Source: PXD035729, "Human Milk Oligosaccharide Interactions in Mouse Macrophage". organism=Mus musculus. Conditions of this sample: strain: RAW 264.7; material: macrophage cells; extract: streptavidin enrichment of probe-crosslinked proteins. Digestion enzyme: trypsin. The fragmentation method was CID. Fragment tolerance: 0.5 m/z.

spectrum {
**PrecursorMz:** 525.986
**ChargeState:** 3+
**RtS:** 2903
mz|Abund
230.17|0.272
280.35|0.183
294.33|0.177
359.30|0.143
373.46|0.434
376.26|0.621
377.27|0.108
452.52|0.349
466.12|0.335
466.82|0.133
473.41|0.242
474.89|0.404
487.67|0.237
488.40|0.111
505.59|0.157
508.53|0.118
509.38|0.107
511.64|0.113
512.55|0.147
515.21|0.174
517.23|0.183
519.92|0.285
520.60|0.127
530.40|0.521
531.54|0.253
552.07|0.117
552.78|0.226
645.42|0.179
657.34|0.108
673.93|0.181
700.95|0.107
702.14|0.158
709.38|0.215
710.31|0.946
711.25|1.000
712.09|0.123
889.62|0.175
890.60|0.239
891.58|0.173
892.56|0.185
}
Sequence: [+229.1629]-K[+229.1629]ASWDGPK[+229.1629]
Reliability: high
Modified residues: a TMT 6/10/11-plex tag on the N-terminus, a TMT 6/10/11-plex tag on K1 and a TMT 6/10/11-plex tag on K8; Share of listed intensity explained: 30%; Bond coverage: 6 of 7; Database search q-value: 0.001; Precursor neutral mass: 1574.936 Da; Order not fixed by the main ion series: A2-S3
Fragment ions: {"y1": 376.26, "y3": 530.40, "b3++": 373.46, "b4++": 466.12, "y2": 473.41, "b6++": 552.78, "y4": 645.42, "b1++": 294.33, "y1-NH3": 359.30, "y1 M+1": 377.27}